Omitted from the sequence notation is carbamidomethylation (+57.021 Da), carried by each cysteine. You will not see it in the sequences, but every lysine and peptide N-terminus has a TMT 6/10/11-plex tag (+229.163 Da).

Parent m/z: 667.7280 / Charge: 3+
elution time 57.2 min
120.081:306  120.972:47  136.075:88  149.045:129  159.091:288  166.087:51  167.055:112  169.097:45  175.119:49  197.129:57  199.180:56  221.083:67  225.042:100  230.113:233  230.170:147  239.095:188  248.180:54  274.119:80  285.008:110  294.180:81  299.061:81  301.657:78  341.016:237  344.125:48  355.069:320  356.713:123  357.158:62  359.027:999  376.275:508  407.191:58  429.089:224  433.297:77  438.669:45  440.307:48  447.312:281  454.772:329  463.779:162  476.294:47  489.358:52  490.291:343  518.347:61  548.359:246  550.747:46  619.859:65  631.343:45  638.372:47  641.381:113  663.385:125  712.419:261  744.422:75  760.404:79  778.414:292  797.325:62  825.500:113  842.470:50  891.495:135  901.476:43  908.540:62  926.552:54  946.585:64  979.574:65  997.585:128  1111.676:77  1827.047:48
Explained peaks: 376.275 = y1+ +K | 447.312 = y2+ +A | 548.359 = y3+ +T | 663.385 = y4+ +D | 778.414 = y5+ +D | 891.495 = y6+ +L | 440.307 = b2+ +PI | 641.381 = b4+ +SN | 712.419 = b5+ +A | 825.500 = b6+ +L | 926.552 = b7+ +T | 997.585 = b8+ +A | 760.404 = y5-H2O+ | 908.540 = b7-H2O+ | 979.574 = b8-H2O+ | 230.170 = whole tag
Best candidate: PISNALTALLDDTAK [almost certain]
Chemical formula: C83[13C]8H155N19[15N]2O28; Monoisotopic mass: 2000.1560 Da; Mass error: +3.1 ppm; Matched intensity: 30%; Backbone bonds with an ion: 12 of 14; Observed mass: 2000.162 Da; Order not fixed by the main ion series: P1-I2, S3-N4

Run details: Sample organism: Oceanidesulfovibrio marinus. A sulfate-reducing bacterium isolated from deep-sea cold seep sediment was grown in sulfate-reducing medium with different added sulfur sources (sulfate, thiosulfate, sulfite, sulfide) or incubated in situ at a cold seep versus the laboratory, and its proteome was compared by TMT-labelled quantitative proteomics. The runs are high-pH reverse-phase fractions of a pooled TMT-labelled peptide mixture. Conditions of this sample: run type: fraction series; strain: CS1; material: cells. Protein digestion was performed with trypsin. Data were collected with HCD fragmentation on Q Exactive Plus.